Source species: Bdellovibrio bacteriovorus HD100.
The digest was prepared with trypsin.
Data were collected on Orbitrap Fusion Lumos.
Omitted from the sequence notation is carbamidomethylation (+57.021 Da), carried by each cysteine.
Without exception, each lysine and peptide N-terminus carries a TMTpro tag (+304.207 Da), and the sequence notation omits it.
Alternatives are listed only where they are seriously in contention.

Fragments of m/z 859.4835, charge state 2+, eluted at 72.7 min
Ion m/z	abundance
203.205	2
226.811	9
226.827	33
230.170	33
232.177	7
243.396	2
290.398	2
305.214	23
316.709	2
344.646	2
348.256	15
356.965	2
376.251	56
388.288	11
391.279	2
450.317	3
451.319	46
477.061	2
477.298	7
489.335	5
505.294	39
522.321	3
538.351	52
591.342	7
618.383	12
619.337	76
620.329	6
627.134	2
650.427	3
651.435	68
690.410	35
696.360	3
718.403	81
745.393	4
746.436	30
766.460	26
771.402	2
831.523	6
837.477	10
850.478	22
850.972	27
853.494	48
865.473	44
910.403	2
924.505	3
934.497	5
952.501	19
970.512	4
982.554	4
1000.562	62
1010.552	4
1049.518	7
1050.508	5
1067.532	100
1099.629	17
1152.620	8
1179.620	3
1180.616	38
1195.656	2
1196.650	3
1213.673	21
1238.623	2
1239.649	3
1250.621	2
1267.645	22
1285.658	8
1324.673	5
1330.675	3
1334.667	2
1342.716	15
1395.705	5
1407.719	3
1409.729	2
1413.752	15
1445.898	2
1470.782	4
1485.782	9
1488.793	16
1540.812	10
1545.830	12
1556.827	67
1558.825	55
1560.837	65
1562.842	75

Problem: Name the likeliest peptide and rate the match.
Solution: AENVFSDLSK (confident, 99%)

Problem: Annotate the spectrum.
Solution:
1067.532	b7
718.403	b4
619.337	b3
651.435	y3
1000.562	y6
376.251	b1
538.351	y2
853.494	y5
451.319	y1
865.473	b5
505.294	b2
1180.616	b8
690.410	a4
850.972	prec-NH3++
766.460	y4
305.214	cleaved tag
850.478	prec-H2O++
1267.645	b9
1213.673	y8
952.501	b6
1099.629	y7
348.256	a1
1342.716	y9
837.477	a5
1152.620	a8
477.298	a2
1049.518	b7-H2O
591.342	a3
934.497	b6-H2O
1050.508	b7-NH3
982.554	y6-H2O
1196.650	y8-NH3
1239.649	a9
924.505	a6
1250.621	b9-NH3
1195.656	y8-H2O

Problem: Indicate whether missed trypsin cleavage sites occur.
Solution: No missed cleavages.

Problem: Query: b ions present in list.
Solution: b1, b2, b3, b4, b5, b6, b7, b8 and b9.

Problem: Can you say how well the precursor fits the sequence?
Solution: The theoretical m/z is 859.4844, which gives an error of -1.1 ppm.

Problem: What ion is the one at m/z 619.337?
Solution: The ion b3 accounts for m/z 619.337: the first 3 residues (AEN), charge 1+.